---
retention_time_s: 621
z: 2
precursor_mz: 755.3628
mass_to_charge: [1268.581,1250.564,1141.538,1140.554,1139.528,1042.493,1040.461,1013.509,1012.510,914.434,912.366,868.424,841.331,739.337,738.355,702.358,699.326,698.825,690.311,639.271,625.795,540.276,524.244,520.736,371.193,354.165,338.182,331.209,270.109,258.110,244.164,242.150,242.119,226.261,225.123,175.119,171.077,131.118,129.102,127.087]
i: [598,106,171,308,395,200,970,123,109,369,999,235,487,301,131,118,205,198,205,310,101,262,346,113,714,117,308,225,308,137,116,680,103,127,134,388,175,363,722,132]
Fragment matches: [(175.119, "y(1) +R"), (338.182, "y(2) +Y"), (524.244, "y(4) +GE"), (639.271, "y(5) +D"), (841.331, "y(7) +SD"), (912.366, "y(8) +A"), (1040.461, "y(9) +K"), (520.736, "y(9)++"), (1139.528, "y(10) +V"), (1268.581, "y(11) +E"), (698.825, "y(12)++ +Q"), (242.150, "b(2) +IQ"), (371.193, "b(3) +E"), (1250.564, "y(11)-H2O"), (690.311, "y(12)-NH3++"), (225.123, "b(2)-NH3"), (354.165, "b(3)-NH3"), (258.110, "int. QE"), (699.326, "y(12)++ isotope")]
Best hit: IQEVKASDDGEYR 99%
Modifications: none | Monoisotopic mass: 1508.7107 Da | Mass error: +0.2 ppm | Explained intensity: 61% | Neutral mass: 1508.711 Da | Residues the ladder does not order: S7-D8, G10-E11

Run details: Digest: trypsin. Mass spectrometer: Orbitrap Exploris 480.